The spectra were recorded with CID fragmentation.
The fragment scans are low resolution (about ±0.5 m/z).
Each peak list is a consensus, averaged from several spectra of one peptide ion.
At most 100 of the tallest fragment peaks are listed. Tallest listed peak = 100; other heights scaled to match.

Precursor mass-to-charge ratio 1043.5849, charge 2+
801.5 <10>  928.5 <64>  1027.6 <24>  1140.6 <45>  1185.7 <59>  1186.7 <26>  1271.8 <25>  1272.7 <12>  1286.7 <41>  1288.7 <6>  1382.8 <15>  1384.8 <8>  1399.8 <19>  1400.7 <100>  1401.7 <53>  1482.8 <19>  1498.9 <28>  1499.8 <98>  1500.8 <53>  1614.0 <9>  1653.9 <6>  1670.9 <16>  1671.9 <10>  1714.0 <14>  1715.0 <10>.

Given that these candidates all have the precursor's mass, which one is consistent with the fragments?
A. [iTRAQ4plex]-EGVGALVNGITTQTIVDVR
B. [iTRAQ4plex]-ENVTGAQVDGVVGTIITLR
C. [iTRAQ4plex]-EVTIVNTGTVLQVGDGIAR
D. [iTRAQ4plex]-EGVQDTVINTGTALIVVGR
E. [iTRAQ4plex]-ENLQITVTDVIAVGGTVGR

The answer is [iTRAQ4plex]-EVTIVNTGTVLQVGDGIAR, option C. Ion types: b and y; matched: 1 for A, 1 for B, 11 for C, 0 for D and 1 for E.

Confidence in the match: near certain, 99%
Fragment matches: 928.5 -> y9 | 1027.6 -> y10 | 1185.7 -> y12 | 1286.7 -> y13 | 1400.7 -> y14 | 1499.8 -> y15 | 1714.0 -> y17 | 1271.8 -> b11 | 1399.8 -> b12 | 1498.9 -> b13 | 1670.9 -> b15 | 1482.8 -> y15-17 | 1140.6 -> b10-18 | 1653.9 -> b15-17 | 1382.8 -> b12-17 or y14-18 | 1186.7 -> y12 13C | 1272.7 -> b11 13C | 1401.7 -> y14 13C | 1500.8 -> y15 13C | 1671.9 -> b15 13C | 1715.0 -> y17 13C